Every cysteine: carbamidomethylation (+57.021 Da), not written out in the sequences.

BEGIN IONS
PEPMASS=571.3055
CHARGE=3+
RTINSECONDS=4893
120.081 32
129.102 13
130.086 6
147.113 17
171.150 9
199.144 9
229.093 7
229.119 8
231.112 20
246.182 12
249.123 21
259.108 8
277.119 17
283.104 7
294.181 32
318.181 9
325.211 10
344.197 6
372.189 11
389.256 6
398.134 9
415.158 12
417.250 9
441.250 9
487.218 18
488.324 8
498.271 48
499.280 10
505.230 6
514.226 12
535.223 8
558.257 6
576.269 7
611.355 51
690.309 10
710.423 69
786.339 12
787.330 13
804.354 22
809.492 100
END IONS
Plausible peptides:
  EFIDANNVVVLGFFK (high)
Modifications: none
Matched intensity: 85%
Cleavages seen: 12 of 14
Protein match: Protein disulfide-isomerase (PSYICH_LOCUS9341, A0A9P0GF67)
Position in protein: 148-162
Peak identities: y7+ = 809.492; y6+ = 710.423; y5+ = 611.355; y4+ = 498.271; y2+ = 294.181; F immonium = 120.081; b7+ = 804.354; a2+ = 249.123; b4-H2O+ = 487.218; y1+ = 147.113; b2+ = 277.119; b7-NH3+ = 787.330; y1-H2O+ = 129.102; int DANN = 415.158; b7-H2O+ = 786.339; b3-H2O+ = 372.189; b6+ = 690.309; int VV = 199.144; y3+ = 441.250; int VLGF = 417.250; int VV-CO = 171.150; int LGF = 318.181; b2-H2O+ = 259.108; int ID = 229.119; int NN = 229.093; b5+ = 576.269; y1-NH3+ = 130.086; b5-H2O+ = 558.257; b4+ = 505.230

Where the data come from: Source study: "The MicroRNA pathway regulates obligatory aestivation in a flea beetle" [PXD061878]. Species of origin: Psylliodes chrysocephalus. Sample details: material: whole body, adult females (pool of 4). The digestion used trypsin. Peptides were fragmented with HCD and the spectra were recorded on Q Exactive.